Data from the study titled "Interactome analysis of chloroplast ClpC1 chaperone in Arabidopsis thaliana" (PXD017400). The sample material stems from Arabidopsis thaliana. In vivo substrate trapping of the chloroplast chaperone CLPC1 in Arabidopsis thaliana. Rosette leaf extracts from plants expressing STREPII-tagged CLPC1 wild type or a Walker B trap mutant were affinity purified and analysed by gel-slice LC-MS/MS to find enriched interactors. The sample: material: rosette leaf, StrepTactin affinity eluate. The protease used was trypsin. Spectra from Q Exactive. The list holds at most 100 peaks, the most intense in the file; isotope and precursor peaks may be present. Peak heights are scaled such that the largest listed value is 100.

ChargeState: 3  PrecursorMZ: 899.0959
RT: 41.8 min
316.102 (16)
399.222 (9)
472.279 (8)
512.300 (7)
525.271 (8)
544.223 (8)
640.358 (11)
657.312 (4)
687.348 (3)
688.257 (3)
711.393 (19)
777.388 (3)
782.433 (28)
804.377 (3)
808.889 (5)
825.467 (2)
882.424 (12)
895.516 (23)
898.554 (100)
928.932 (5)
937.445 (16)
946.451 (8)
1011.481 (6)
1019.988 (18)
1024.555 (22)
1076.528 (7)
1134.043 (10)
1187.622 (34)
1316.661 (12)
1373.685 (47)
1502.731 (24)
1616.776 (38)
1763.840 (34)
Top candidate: AEDLDLFQFNEGEYELAAQLHSR
Certainty: high, 99%
Chemical formula: C119H175N31O41 | Calculated monoisotopic mass: 2694.2562 Da | Error: +3.6 ppm | Backbone bonds with an ion: 16 of 22 | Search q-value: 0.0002
What each peak is:
- y4, 512.300
- b5, 544.223
- y5, 640.358
- b6, 657.312
- y12++, 687.348
- y6, 711.393
- y7, 782.433
- b7, 804.377
- y14++, 808.889
- y15++, 882.424
- y8, 895.516
- y16-H2O++, 937.445
- y16++, 946.451
- y17-NH3++, 1011.481
- y17++, 1019.988
- y9, 1024.555
- y18++, 1076.528
- y19++, 1134.043
- y10, 1187.622
- y11, 1316.661
- y12, 1373.685
- y13, 1502.731
- y14, 1616.776
- y15, 1763.840